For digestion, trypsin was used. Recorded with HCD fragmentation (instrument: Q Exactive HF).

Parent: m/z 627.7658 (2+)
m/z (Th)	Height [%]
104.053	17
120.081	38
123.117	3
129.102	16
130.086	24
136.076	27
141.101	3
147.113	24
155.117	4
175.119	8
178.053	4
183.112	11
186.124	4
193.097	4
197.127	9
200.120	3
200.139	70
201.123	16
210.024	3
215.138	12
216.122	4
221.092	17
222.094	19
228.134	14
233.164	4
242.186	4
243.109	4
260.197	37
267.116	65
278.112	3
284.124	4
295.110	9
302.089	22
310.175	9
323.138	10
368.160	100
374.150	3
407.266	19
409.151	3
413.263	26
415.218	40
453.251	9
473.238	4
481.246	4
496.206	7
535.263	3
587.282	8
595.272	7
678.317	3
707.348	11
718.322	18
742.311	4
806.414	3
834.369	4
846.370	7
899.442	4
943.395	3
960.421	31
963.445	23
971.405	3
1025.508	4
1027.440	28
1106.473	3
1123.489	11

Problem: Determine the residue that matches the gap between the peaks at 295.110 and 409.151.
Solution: The spacing comes out at 114.041. That corresponds to asparagine (N), residue mass 114.043.

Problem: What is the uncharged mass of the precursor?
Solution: 1253.517 Da, from (m/z − 1.00728) × 2.

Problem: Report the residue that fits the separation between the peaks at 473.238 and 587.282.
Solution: The two peaks differ by 114.044; this matches asparagine (N), residue mass 114.043.

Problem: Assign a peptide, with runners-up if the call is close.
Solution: MYNQMNYYK (very strong, 99%)

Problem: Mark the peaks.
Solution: 147.113: y1+ +K; 310.175: y2+ +Y; 473.238: y3+ +Y; 587.282: y4+ +N; 718.322: y5+ +M; 846.370: y6+ +Q; 960.421: y7+ +N; 1123.489: y8+ +Y; 295.110: b2+ +MY; 409.151: b3+ +N; 129.102: y1-H2O+; 130.086: y1-NH3+; 943.395: y7-NH3+; 1106.473: y8-NH3+; 267.116: a2+; 374.150: NQM internal; 104.053: imm(M); 136.076: imm(Y)

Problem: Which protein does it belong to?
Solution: Pantothenate kinase (coaA, A0A3S6QLW3, Liquorilactobacillus hordei), residues 1 to 9.

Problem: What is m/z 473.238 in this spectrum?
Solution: The ion y3+ gives the peak at m/z 473.238; it corresponds to the last 3 residues (YYK), charge 1+.